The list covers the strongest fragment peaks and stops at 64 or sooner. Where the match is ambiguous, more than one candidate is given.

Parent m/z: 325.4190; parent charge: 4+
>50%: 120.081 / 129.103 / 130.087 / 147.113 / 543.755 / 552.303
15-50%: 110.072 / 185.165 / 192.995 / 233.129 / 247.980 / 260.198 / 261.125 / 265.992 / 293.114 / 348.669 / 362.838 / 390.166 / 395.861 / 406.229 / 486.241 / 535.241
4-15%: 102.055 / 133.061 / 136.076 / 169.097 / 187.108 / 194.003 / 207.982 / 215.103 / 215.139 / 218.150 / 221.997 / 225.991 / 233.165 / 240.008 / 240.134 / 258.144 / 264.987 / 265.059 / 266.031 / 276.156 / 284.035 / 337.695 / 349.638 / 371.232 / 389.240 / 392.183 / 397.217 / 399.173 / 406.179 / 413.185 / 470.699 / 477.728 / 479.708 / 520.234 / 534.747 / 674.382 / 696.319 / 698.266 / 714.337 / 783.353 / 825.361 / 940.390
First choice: LVDC(cam)HRELEK
Confidence: 99%
PTMs: carbamidomethylation on C4
Precursor mass error: +1.6 ppm
Matched intensity: 48%
Bonds covered: 8 of 9
Protein match: DNA repair protein RAD50 (RAD50, Q92878)
Position in protein: 322-331
Species: Homo sapiens
Order not shown by the fragments: R6-E7
Peak annotations:
- 102.055: imm. E
- 110.072: imm. H
- 129.103: y1-H2O
- 130.087: y1-NH3
- 147.113: y1
- 185.165: a2
- 187.108: internal-VD-CO
- 215.103: internal-VD
- 258.144: y2-H2O
- 276.156: y2
- 337.695: y5^2
- 362.838: y8^3
- 371.232: y3-H2O
- 389.240: y3
- 395.861: y9^3
- 397.217: y6-H2O^2
- 406.229: y6^2
- 477.728: y7-NH3^2
- 486.241: y7^2
- 534.747: y8-H2O^2
- 535.241: y8-NH3^2
- 543.755: y8^2
- 674.382: y5

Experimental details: Sample source (organism): Homo sapiens. Sample conditions: material: colorectal tissue, microdissected cells (FFPE); clinical group: adenoma. Proteins were proteolysed with trypsin. Peptide fragmentation: HCD.